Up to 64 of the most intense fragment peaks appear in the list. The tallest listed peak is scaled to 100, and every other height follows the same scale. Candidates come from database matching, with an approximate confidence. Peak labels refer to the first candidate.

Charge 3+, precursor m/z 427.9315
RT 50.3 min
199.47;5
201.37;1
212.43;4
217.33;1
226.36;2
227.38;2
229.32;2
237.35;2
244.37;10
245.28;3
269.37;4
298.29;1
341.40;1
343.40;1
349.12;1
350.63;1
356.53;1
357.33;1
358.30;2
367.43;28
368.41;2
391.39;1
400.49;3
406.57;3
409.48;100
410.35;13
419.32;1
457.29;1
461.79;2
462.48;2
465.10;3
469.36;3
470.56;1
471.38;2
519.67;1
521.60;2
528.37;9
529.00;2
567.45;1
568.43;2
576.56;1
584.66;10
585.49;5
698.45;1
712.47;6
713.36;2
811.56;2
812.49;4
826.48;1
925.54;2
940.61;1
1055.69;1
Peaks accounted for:
244.37: y2+ +PK
712.47: y6+
528.37: y9++ +DEV
226.36: y2-H2O+
584.66: y5+ or y10++
713.36: y6+ M+1
Peptide candidates:
- ILDEVKLQVPK	almost certain
Mods: none; Molecular formula: C59H104N14O17; Calculated mass: 1280.7704 Da; Mass error: +1.8 ppm; Cleavages seen: 3 of 10; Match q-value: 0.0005; Source protein: Dystrophin (DMD, A0A6J0TE40); Protein's organism: Pogona vitticeps; Neutral mass: 1280.773 Da

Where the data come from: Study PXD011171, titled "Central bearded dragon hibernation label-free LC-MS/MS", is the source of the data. Sample source (organism): Pogona vitticeps. The digestion used trypsin. Acquisition was done on Orbitrap Fusion Lumos. Low-resolution MS/MS; allow 0.5 m/z on fragment masses.